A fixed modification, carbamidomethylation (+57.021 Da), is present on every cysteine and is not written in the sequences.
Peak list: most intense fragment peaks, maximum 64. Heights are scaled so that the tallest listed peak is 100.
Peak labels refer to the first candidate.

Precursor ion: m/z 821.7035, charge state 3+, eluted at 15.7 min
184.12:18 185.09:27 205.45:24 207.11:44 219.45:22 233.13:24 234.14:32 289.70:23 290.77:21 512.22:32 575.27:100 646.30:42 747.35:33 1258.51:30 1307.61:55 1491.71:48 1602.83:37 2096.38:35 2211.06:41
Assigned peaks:
ion	m/z
y2	234.14
y5	575.27
y6	646.30
y7	747.35
y12	1307.61
y14	1491.71
b5-H2O	512.22
int. PS	185.09
ID: ETNNANEAQPSPYATQTAPEN(+0.98)SK
Confidence in the match: fairly confident, 85%
Alternative assignments: another sequence or form [doubtful, 15%]
Molecular formula: C101H155N29O43; Calculated monoisotopic mass: 2462.0834 Da; Precursor mass error: +2.2 ppm; Intensity explained: 54%; Backbone bonds with an ion: 6 of 22; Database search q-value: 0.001; Precursor neutral mass: 2462.089 Da; Stretches of unproven order: E1-Q9, P10-S11, P12-Q16, P19-N21, S22-K23

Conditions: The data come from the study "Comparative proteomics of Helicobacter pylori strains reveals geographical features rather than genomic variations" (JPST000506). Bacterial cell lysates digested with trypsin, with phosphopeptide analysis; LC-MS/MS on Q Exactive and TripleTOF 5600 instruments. Experimental condition: organism: Helicobacter pylori. Protein cleavage by trypsin.